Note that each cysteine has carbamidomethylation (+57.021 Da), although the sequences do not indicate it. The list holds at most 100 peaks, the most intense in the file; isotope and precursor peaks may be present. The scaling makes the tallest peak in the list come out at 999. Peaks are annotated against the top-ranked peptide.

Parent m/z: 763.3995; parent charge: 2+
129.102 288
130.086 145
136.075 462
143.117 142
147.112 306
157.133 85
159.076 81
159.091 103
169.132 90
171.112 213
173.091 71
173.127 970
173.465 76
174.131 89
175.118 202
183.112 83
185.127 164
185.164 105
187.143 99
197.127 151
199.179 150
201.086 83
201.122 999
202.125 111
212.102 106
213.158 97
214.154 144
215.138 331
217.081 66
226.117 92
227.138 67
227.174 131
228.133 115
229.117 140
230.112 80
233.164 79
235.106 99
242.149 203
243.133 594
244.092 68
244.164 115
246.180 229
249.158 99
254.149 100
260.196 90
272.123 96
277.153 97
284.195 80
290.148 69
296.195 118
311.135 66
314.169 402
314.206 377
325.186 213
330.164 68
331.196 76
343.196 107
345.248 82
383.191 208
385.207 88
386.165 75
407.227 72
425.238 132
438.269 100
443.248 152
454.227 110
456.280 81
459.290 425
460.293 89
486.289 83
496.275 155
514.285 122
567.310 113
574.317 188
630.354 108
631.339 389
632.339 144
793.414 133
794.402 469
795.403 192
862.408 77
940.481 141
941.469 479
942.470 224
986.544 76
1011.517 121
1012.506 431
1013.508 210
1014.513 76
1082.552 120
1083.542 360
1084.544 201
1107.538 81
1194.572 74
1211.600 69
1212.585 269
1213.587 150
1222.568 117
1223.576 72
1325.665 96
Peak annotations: {"147.112": "y1 +K", "246.180": "y2 +V", "345.248": "y3 +V", "459.290": "y4 +N", "574.317": "y5 +N[Deamidated]", "631.339": "y6 +G", "794.402": "y7 +Y", "941.469": "y8 +F", "1012.506": "y9 +A", "1083.542": "y10 +A", "1212.585": "y11 +E", "1325.665": "y12 +I", "201.122": "b2 +SI", "314.206": "b3 +I", "443.248": "b4 +E", "514.285": "b5 +A", "129.102": "y1-H2O", "130.086": "y1-NH3", "1194.572": "y11-H2O", "183.112": "b2-H2O", "296.195": "b3-H2O", "425.238": "b4-H2O", "496.275": "b5-H2O", "567.310": "b6-H2O", "173.127": "a2", "486.289": "a5", "173.091": "internal EA-CO", "199.179": "internal II-CO", "201.086": "internal EA", "215.138": "internal IE-CO", "227.174": "internal II", "243.133": "internal IE", "272.123": "internal EAA", "290.148": "internal AAF", "311.135": "internal FY", "314.169": "internal IEA", "385.207": "internal IEAA", "386.165": "internal GN[Deamidated]NV", "136.075": "imm(Y)", "174.131": "a2 isotope", "202.125": "b2 isotope", "460.293": "y4 isotope", "632.339": "y6 isotope", "795.403": "y7 isotope", "942.470": "y8 isotope", "1013.508": "y9 isotope", "1014.513": "y9 2nd isotope", "1084.544": "y10 isotope", "1213.587": "y11 isotope"}
Leading candidate: SIIEAAFYGN[Deamidated]NVVK 0.95
PTMs: deamidation on N10
Molecular formula: C70H108N16O22
Intensity explained: 68%
Neutral mass: 1524.784 Da
Order taken from the database: S1-I2

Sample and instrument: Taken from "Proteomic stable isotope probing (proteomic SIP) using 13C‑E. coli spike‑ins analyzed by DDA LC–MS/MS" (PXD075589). Protein digestion was performed with trypsin. Acquisition details: instrument Orbitrap Fusion, fragmentation HCD.